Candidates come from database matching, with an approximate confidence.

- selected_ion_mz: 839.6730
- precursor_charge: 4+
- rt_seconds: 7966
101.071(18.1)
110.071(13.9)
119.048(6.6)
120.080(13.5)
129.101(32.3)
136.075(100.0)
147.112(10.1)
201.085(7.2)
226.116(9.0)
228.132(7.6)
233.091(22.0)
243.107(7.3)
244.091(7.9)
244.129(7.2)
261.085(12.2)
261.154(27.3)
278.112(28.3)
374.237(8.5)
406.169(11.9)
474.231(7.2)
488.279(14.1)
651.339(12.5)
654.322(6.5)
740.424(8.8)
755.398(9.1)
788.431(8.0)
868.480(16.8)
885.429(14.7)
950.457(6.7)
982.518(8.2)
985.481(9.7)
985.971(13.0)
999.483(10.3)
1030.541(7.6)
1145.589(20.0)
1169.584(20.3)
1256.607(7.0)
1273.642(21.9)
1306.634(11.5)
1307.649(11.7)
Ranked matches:
  YNQLLRIEDQLAETAQYHGINSFYNLNK, probability 0.99
Modifications: none | Calculated mass: 3354.6633 Da | Mass error: -0.1 ppm | Intensity explained: 76% | Bonds covered: 13 of 27 | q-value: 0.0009 | Protein's organism: Bacillus subtilis | Order taken from the database: Y1-N2, L4-R6, I7-D9, L11-Y17, G19-I20, N21-F23
Labelled peaks: 147.112: y1, 261.154: y2, 374.237: y3, 488.279: y4, 651.339: y5, 999.483: y8, 1169.584: y10, 1306.634: y11, 278.112: b2, 406.169: b3, 788.431: b6, 1145.589: b9, 1273.642: b10, 129.101: y1-H2O, 244.129: y2-NH3, 261.085: b2-NH3, 1256.607: b10-NH3, 201.085: AE internal, 228.132: IN internal, 243.107: NQ internal, 244.091: DQ internal, 101.071: imm Q, 110.071: imm H, 120.080: imm F, 136.075: imm Y, 1307.649: y11 isotope

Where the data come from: Material from Bacillus subtilis subsp. subtilis str. 168 was analysed. The sample: strain: 168 trp+; material: cells (intracellular proteins); extract: Lys-C digest; method: Q Exactive, HCD. Fragment ions were generated by HCD.